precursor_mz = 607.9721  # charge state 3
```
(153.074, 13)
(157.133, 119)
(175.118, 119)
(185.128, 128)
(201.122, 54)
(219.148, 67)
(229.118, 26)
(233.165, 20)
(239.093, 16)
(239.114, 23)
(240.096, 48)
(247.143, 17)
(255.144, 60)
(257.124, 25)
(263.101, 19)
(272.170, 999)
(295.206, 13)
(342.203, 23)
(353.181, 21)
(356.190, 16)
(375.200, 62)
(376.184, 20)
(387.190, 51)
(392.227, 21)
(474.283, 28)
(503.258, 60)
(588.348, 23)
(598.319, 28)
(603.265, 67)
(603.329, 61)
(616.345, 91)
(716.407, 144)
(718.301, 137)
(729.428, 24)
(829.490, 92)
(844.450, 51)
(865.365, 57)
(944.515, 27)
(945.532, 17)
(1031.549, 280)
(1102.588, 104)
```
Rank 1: FVQQLLDLFDSEDPR [secure, 99%]
Monoisotopic mass: 1820.8945 Da
Precursor mass error: -0.0 ppm
Matched intensity: 62%
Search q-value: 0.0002
Measured neutral mass: 1820.894 Da
What each peak is: 272.170 = y2, 718.301 = y6, 175.118 = y1, 616.345 = b5, 603.265 = y5, 219.148 = a2, 375.200 = b3, 255.144 = y2-NH3, 503.258 = b4, 865.365 = y7, 201.122 = LD-CO internal, 844.450 = b7, 229.118 = LD internal, 257.124 = QQ internal, 729.428 = b6, 588.348 = a5, 342.203 = LLD internal, 376.184 = DLF internal, 263.101 = FD internal, 247.143 = b2, 356.190 = VQQ internal
Likely also present: LASDLLEWIR (2+, m/z 608.34): 185.128 = b2, 474.283 = y3, 716.407 = y5, 829.490 = y6, 944.515 = y7, 1031.549 = y8, 1102.588 = y9

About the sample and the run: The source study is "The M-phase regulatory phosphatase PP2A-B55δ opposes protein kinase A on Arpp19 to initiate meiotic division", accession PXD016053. Sample: Xenopus laevis. The sample was digested using trypsin. Measured on Q Exactive Plus.